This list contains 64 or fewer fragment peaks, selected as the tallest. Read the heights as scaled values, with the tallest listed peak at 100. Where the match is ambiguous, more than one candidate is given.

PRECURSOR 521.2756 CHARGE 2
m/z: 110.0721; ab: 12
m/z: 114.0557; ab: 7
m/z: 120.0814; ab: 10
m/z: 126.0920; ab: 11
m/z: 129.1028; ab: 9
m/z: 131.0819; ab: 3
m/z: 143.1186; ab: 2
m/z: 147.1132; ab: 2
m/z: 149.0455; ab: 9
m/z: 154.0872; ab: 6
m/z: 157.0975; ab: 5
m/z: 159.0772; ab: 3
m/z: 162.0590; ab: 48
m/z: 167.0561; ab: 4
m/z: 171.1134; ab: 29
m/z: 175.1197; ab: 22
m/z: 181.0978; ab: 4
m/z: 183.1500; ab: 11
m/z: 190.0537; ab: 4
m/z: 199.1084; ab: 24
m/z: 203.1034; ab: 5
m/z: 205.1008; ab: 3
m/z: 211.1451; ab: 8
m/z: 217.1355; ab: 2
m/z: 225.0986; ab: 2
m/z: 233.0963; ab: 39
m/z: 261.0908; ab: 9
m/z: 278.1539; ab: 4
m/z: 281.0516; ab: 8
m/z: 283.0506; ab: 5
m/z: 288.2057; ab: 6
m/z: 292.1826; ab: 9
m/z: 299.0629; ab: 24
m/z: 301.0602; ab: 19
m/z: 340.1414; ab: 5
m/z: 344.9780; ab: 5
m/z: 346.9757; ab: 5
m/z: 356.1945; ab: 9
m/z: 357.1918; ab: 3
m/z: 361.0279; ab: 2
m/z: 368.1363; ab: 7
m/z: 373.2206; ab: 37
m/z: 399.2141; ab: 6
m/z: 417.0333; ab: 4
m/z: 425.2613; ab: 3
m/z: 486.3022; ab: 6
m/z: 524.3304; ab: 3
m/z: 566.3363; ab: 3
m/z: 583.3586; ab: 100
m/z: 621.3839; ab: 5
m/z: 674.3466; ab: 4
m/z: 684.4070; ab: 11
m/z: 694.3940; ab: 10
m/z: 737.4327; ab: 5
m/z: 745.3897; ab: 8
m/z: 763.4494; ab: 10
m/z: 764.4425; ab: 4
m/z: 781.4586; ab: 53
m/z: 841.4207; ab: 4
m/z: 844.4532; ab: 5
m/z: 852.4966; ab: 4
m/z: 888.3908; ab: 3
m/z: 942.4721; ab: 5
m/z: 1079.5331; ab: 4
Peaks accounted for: 162.0590 a1, 171.1134 PT-28 internal, 175.1197 y1, 181.0978 PT-18 internal, 183.1500 PI-28 internal, 190.0537 b1, 199.1084 PT internal, 211.1451 PI internal, 233.0963 a2, 261.0908 b2, 292.1826 y5^2, 356.1945 y3-17, 373.2206 y3, 486.3022 y4, 566.3363 y5-17, 583.3586 y5, 684.4070 y6, 763.4494 y7-18, 781.4586 y7, 852.4966 y8
ID: [Acetyl]-M[Oxidation]APTPIPTR
Confidence in the match: near certain, 99%
Formula: C45H76N12O14S; Calculated monoisotopic mass: 1040.5325 Da; Precursor error: +4.0 ppm; Matched intensity: 63%; Bond coverage: 7 of 8; Protein: Drebrin (DBN1, Q16643); Position in protein: 328-336; Species: Homo sapiens; Observed mass: 1040.537 Da; Order not shown by the fragments: P7-T8

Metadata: The sample is from Homo sapiens. Proteins were subjected to digestion with trypsin. Acquired with HCD fragmentation.